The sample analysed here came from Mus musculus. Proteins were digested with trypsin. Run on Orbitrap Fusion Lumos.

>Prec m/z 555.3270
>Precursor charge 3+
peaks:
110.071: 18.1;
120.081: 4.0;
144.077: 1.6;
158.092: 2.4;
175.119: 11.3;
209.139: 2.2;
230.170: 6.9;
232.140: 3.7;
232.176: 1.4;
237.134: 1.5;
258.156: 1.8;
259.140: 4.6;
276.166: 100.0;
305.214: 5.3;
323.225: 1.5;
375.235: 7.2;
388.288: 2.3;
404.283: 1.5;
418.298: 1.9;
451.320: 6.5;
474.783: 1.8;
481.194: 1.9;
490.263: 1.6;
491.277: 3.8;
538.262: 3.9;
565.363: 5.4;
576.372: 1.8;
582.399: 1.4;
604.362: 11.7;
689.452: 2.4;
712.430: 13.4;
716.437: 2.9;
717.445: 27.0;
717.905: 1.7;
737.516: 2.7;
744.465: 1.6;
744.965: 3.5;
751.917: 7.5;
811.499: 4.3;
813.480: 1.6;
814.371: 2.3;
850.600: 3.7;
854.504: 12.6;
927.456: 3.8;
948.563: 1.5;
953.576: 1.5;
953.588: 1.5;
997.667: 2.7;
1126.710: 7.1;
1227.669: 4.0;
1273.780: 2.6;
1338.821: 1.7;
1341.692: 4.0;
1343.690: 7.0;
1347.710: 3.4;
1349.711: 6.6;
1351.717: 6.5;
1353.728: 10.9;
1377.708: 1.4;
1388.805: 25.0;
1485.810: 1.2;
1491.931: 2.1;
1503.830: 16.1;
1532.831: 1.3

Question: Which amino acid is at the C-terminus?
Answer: Arginine, i.e. R.

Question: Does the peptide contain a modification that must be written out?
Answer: Yes, it is modified: a TMTpro tag on the N-terminus and a TMTpro tag on K1.

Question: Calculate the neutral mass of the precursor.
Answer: (m/z − 1.00728) × 3 = 1662.959 Da.

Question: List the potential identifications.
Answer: (tmtpro)-K(tmtpro)LFEFDTR, very high, 99%

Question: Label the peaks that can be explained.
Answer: imm(F) (120.081), y1-NH3 (158.092), y1 (175.119), y2-H2O (258.156), y2-NH3 (259.140), y2 (276.166), cleaved tag (305.214), y4 (538.262), b1 (737.516), y6 (814.371), b2 (850.600), y7 (927.456), b3 (997.667), b4 (1126.710), b5 (1273.780), b6 (1388.805)

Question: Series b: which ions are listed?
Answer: b1, b2, b3, b4, b5 and b6.

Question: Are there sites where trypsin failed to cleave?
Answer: Missed cleavages: 1; C-terminal to K1.

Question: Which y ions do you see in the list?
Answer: y1, y2, y4, y6 and y7.

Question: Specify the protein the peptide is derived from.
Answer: WD repeat domain phosphoinositide-interacting protein 4 (Wdr45, Q91VM3), residues 134 to 141.